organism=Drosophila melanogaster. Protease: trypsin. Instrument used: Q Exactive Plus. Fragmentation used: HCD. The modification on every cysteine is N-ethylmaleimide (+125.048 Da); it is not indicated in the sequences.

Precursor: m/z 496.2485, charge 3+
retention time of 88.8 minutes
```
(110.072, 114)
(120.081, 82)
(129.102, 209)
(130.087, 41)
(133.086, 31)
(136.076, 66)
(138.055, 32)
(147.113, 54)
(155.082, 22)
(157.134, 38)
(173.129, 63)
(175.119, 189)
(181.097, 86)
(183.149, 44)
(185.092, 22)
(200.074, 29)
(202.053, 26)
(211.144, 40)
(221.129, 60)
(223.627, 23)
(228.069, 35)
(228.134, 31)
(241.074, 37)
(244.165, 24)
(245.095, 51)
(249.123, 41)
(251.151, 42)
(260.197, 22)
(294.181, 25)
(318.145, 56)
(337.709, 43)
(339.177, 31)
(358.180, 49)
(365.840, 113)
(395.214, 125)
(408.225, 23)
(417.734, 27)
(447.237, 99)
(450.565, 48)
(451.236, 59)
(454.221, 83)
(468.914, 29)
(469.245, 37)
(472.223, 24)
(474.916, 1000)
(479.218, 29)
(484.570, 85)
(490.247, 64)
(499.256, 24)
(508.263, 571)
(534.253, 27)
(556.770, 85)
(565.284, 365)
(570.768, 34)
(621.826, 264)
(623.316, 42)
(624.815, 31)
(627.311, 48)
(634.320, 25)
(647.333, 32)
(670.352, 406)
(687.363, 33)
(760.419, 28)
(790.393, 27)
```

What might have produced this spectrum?
M[+15.9949]PLNPETLERDR - high

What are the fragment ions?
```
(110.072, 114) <?>
(120.081, 82) <?>
(129.102, 209) <?>
(130.087, 41) <?>
(133.086, 31) <?>
(136.076, 66) <?>
(138.055, 32) <?>
(147.113, 54) <?>
(155.082, 22) <?>
(157.134, 38) <?>
(173.129, 63) <?>
(175.119, 189) <y(1)>
(181.097, 86) <b(2)-CH4SO>
(183.149, 44) <?>
(185.092, 22) <?>
(200.074, 29) <?>
(202.053, 26) <?>
(211.144, 40) <?>
(221.129, 60) <?>
(223.627, 23) <y(3)++>
(228.069, 35) <?>
(228.134, 31) <?>
(241.074, 37) <?>
(244.165, 24) <?>
(245.095, 51) <b(2)>
(249.123, 41) <?>
(251.151, 42) <?>
(260.197, 22) <?>
(294.181, 25) <b(3)-CH4SO>
(318.145, 56) <?>
(337.709, 43) <?>
(339.177, 31) <?>
(358.180, 49) <b(3)>
(365.840, 113) <?>
(395.214, 125) <y(6)++>
(408.225, 23) <b(4)-CH4SO>
(417.734, 27) <?>
(447.237, 99) <y(11)+++>
(450.565, 48) <?>
(451.236, 59) <?>
(454.221, 83) <?>
(468.914, 29) <?>
(469.245, 37) <?>
(472.223, 24) <b(4)>
(474.916, 1000) <precursor-CH4SO+++>
(479.218, 29) <?>
(484.570, 85) <?>
(490.247, 64) <precursor-H2O+++>
(499.256, 24) <y(8)-H2O++>
(508.263, 571) <y(8)++>
(534.253, 27) <?>
(556.770, 85) <y(9)-NH3++>
(565.284, 365) <y(9)++>
(570.768, 34) <?>
(621.826, 264) <y(10)++>
(623.316, 42) <?>
(624.815, 31) <?>
(627.311, 48) <?>
(634.320, 25) <b(6)-CH4SO>
(647.333, 32) <?>
(670.352, 406) <y(11)++>
(687.363, 33) <?>
(760.419, 28) <?>
(790.393, 27) <?>
```